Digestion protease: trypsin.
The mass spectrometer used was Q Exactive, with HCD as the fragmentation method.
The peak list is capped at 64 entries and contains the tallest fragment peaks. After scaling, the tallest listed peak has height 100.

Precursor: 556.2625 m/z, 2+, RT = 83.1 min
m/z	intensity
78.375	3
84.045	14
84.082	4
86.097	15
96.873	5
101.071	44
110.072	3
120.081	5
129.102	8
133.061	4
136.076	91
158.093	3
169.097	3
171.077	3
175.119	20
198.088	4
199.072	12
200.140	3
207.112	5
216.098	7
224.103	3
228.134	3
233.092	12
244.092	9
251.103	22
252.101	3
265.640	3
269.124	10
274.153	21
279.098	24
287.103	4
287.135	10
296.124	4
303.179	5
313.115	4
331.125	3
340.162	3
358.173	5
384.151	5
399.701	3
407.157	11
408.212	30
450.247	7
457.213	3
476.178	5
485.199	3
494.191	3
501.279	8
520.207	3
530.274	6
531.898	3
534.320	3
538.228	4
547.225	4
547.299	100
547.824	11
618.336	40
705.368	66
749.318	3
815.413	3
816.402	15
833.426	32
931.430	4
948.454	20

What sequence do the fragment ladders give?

At charge 2+, a precursor m/z of 556.2625 gives a neutral mass of 1110.510 Da.

Stepping through the y ions from the C-terminus, beginning from water plus a proton (19.018):
y1 175.119: +156.101 = R
y2 303.179: +128.060 = Q
y3 450.247: +147.068 = F
y4 547.299: +97.052 = P
y5 618.336: +71.037 = A
y6 705.368: +87.032 = S
y7 833.426: +128.058 = Q
y8 948.454: +115.028 = D
Remaining mass between the last y ion and MH+: 163.06 = Y

b ladder, starting at 1.007 for a proton, read from the N-terminus:
b2 279.098: +278.091 = possibly D + Y, or F + M, or M + M(+15.99) (order not shown)
b3 407.157: +128.059 = Q
b4 494.191: +87.034 = S

The match is the peptide YDQSAPFQR. Its calculated mass is 1110.509 Da.

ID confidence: almost certain
Annotation:
  84.045 imm(Q-NH3)
  101.071 imm(Q)
  120.081 imm(F)
  136.076 imm(Y)
  158.093 y(1)-NH3
  169.097 internal AP
  175.119 y(1)
  198.088 internal QS-H2O
  216.098 internal QS
  244.092 internal DQ
  251.103 a(2)
  265.640 y(4)-NH3++
  269.124 internal QSA-H2O
  274.153 y(4)++
  279.098 b(2)
  287.135 internal QSA
  303.179 y(2)
  313.115 internal DQS-H2O
  331.125 internal DQS
  407.157 b(3)
  408.212 y(7)-H2O++
  450.247 y(3)
  476.178 b(4)-H2O
  494.191 b(4)
  530.274 y(4)-NH3
  547.299 y(4)
  618.336 y(5)
  705.368 y(6)
  815.413 y(7)-H2O
  816.402 y(7)-NH3
  833.426 y(7)
  931.430 y(8)-NH3
  948.454 y(8)